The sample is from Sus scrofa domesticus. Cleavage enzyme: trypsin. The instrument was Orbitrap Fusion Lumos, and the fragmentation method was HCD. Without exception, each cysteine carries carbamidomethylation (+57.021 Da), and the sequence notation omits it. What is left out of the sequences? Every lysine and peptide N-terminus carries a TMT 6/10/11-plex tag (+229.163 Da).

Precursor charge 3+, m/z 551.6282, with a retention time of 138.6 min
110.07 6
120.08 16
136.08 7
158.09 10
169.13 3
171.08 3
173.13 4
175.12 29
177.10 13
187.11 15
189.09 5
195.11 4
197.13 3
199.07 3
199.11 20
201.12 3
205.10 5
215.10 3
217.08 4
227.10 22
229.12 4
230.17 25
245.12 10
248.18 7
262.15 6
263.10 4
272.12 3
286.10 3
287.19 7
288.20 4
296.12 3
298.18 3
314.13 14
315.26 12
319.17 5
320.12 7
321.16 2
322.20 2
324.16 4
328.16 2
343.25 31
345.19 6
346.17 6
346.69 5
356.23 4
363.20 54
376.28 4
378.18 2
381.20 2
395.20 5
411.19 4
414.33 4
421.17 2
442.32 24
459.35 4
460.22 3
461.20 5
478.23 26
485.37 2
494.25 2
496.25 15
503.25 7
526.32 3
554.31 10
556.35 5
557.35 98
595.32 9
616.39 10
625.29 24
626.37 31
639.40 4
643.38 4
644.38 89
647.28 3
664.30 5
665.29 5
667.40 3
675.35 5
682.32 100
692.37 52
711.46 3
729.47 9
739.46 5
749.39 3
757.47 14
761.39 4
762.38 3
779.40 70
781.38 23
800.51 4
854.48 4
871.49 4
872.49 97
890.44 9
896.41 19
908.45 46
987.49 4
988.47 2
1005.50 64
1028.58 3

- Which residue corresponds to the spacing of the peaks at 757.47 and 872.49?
  A gap of 115.02 fits aspartate (D), residue mass 115.03.

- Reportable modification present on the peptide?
  None to report.

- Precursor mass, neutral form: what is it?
  Applying (m/z − 1.00728) × 3 yields 1651.863 Da.

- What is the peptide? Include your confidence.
  LVDSLDVGFDTSR - 0.99

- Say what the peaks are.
  imm(F)	120.08
y1-17	158.09
internal TS-18	171.08
internal SL-28	173.13
y1	175.12
internal GF-28	177.10
internal VD-28	187.11
internal TS	189.09
internal DT-18	199.07
internal SL	201.12
internal GF	205.10
internal VD	215.10
internal DT	217.08
internal LD	229.12
whole tag	230.17
y2-17	245.12
y2	262.15
internal FD	263.10
internal DVG	272.12
a1	315.26
internal GFD	320.12
b1	343.25
y3-18	345.19
y3-17	346.17
y3	363.20
a2	414.33
internal GFDT	421.17
b2	442.32
y4-18	460.22
y4-17	461.20
y4	478.23
b3	557.35
a4	616.39
y5	625.29
b4-18	626.37
b4	644.38
y6-18	664.30
y6-17	665.29
y6	682.32
a5	729.47
b5-18	739.46
b5	757.47
y7	781.38
b6-18	854.48
b6	872.49
y8	896.41
b8	1028.58